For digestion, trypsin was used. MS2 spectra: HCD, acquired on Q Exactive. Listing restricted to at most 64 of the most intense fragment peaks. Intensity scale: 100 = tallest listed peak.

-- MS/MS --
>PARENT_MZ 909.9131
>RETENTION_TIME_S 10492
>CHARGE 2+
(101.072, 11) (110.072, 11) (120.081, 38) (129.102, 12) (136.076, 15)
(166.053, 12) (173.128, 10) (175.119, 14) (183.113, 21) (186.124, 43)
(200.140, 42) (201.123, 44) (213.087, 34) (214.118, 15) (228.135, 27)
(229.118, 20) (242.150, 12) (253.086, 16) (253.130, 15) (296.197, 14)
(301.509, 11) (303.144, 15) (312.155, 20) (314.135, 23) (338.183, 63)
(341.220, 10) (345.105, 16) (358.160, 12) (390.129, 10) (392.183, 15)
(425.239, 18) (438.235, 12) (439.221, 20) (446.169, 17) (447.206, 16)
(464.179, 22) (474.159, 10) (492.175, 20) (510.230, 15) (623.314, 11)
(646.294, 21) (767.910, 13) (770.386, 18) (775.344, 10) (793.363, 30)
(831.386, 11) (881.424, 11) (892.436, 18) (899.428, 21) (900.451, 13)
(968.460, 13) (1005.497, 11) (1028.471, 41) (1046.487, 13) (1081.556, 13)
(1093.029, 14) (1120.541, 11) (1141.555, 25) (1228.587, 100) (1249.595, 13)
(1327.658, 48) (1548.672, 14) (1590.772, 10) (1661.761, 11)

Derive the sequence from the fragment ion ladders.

The precursor at m/z 909.9131, charge 2+, has a neutral mass of 1817.812 Da.

The y series is read from the C-terminus and starts from water plus a proton (19.018):
y1 175.119: +156.101 = R
y2 338.183: +163.064 = Y
y4 510.230: +172.047 = possibly D + G (order not shown)
y5 623.314: +113.084 = L/I
y6 770.386: +147.072 = F
y7 899.428: +129.042 = E
y8 1028.471: +129.043 = E
y9 1141.555: +113.084 = L/I
y10 1228.587: +87.032 = S
y11 1327.658: +99.071 = V
The gap from the last y ion to the whole peptide (MH+) is 491.16, which corresponds to an unread stretch

b series, read from the N-terminus, beginning at a proton (1.007):
b? 345.105: +344.098 = an unread stretch
b? 492.175: +147.070 = F

That gives [344.098]FVSLEEFL[172.047]YR; these steps do not settle the rest. Leu and Ile weigh the same, so both are written L.

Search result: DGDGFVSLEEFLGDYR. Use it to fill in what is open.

344.098 = DGDG (calculated 344.097)
172.047 = GD (calculated 172.048)
The peptide's calculated mass is 1817.811 Da.

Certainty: very strong
Explained peaks: [(1228.587, "y10"), (338.183, "y2"), (1327.658, "y11"), (1028.471, "y8"), (120.081, "imm F"), (1141.555, "y9"), (464.179, "a5"), (899.428, "y7"), (492.175, "b5"), (770.386, "y6"), (345.105, "b4"), (136.076, "imm Y"), (510.230, "y4"), (175.119, "y1"), (881.424, "y7-H2O"), (623.314, "y5"), (474.159, "b5-H2O")]